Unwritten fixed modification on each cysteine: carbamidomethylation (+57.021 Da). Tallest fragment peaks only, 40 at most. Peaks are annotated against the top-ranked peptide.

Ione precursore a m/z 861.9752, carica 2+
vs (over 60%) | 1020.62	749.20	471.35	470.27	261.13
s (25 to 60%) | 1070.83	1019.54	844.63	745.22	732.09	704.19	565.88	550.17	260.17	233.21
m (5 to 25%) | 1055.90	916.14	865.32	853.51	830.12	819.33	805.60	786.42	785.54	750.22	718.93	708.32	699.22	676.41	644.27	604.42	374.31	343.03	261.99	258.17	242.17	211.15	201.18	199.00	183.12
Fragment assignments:
260.17 y2
470.27 y4
785.54 y7
1019.54 y9
732.09 y13^2
261.13 b2
374.31 b3
704.19 b6
242.17 y2-H2O
233.21 a2
676.41 a6
ID: FLISDQPHSIDPLLK
Est. probability: 0.90
Mods: none
Formula: C80H127N19O23
Theoretical neutral mass: 1721.9352 Da
Mass error: +0.4 ppm
Intensity explained: 36%
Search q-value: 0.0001
Neutral mass: 1721.936 Da

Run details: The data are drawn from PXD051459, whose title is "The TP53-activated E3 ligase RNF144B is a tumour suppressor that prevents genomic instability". Origin (species): Mus musculus. The study asks which proteins the TP53 target E3 ubiquitin ligase RNF144B controls during suppression of transformation. Oncogene-expressing (E1A and HRas G12V) mouse embryonic fibroblasts carrying a control shRNA against Renilla luciferase or an shRNA against Rnf144b were compared by label-free steady-state proteomics in three biological replicates each. Experimental condition: material: oncogene-expressing (E1A, HRas G12V) mouse embryonic fibroblasts; genotype: Rnf144b knockdown (shRNA); medium: DMEM with 10% FBS. Proteolysis was carried out with trypsin. The measurements used Orbitrap Eclipse as the mass spectrometer and HCD for fragmentation. Expect fragment mass errors of up to 0.5 m/z.